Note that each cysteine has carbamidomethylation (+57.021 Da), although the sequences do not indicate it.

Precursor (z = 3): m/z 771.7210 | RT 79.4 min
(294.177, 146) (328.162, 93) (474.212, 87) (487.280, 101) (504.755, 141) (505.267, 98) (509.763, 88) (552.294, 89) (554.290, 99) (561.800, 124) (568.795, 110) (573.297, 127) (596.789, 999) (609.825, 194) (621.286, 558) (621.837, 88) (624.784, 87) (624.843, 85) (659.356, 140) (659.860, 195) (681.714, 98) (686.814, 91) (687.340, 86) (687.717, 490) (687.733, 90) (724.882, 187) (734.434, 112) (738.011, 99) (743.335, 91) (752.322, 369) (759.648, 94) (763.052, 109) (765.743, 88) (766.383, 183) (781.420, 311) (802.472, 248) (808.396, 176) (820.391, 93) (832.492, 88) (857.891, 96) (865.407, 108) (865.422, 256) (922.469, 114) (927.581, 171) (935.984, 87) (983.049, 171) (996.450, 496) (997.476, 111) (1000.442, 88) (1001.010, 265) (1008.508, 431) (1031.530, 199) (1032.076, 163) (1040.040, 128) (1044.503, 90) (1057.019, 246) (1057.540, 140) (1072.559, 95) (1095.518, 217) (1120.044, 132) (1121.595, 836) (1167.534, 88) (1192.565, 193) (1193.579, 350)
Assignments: y_2 (294.177), y_5 (621.286), y_6 (752.322), y_7 (865.407), y_8 (996.450), y_9 (1095.518), y_10 (1192.565), y_10++ (596.789), y_18++ (1057.019), b_9 (1008.508), b_9++ (504.755), b_10 (1121.595), b_11++ (609.825), b_12++ (659.356), b_13++ (724.882), b_14++ (781.420), b_10-H2O++ (552.294), b_12++ iso1 (659.860)
Shortlist:
- SINELSHVQIPVMLMPDDFK (confidence 90%)
Formula: C103H165N25O31S2
Monoisotopic mass: 2312.1545 Da
Matched intensity: 49%
From protein: Phosphatidylinositol 5-phosphate 4-kinase type-2 alpha (PIP4K2A, P48426)
Protein's organism: Homo sapiens
Precursor neutral mass: 2312.141 Da
Termini: one end was not made by the enzyme

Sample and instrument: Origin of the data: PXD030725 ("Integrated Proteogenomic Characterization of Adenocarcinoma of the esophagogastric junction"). The sample derives from Homo sapiens. The sample: material: esophagogastric junction tissue. The peptides come from proteins digested with trypsin. Run on autoflex.